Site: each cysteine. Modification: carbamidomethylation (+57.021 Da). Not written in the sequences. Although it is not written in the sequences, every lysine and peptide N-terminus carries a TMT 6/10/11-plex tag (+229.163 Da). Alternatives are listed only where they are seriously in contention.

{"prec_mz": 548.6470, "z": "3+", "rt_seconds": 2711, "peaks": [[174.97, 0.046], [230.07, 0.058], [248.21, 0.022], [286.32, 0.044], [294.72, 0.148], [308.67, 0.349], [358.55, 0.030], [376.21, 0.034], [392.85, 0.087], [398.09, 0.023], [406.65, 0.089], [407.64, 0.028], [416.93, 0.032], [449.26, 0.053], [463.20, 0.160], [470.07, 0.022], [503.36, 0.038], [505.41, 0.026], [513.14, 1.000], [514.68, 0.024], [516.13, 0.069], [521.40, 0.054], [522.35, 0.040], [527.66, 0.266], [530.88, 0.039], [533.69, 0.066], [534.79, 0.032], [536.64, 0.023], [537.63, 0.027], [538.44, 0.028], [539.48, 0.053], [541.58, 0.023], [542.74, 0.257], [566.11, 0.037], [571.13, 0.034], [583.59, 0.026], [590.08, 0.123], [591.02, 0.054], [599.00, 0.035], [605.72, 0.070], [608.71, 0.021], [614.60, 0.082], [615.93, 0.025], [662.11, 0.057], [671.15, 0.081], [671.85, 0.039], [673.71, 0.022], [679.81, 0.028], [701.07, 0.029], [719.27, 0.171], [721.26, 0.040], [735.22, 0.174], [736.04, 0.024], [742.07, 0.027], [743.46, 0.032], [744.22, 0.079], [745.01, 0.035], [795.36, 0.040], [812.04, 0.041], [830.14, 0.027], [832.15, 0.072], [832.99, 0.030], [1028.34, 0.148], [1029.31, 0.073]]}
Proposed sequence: RTEPVLESSLQR, high
PTMs: only the fixed ones
Mass error: -0.8 ppm
Intensity explained: 44%
Cleavages seen: 7 of 11
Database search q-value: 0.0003
Source protein: Traf2 and NCK-interacting protein kinase (Tnik, P83510)
Position in protein: 684-695
Observed mass: 1642.919 Da
Order taken from the database: R1-E3, P4-V5
What each peak is: 174.97 y1; 308.67 b3^2; 406.65 b5^2; 463.20 b6^2; 470.07 b2-NH3; 514.68 y9^2; 527.66 b7^2; 542.74 precursor-H2O^3; 590.08 y5; 591.02 y5 M+1; 614.60 b9^2; 671.15 b10^2; 719.27 y6; 735.22 b11^2; 832.15 y7; 832.99 y7 M+1; 1028.34 y9; 1029.31 y9 M+1

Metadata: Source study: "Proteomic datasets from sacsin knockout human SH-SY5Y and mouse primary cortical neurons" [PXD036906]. In terms of species, the sample is from Mus musculus. Proteins were proteolysed with trypsin. Peptide fragmentation: CID. Low-resolution MS/MS; allow 0.5 m/z on fragment masses.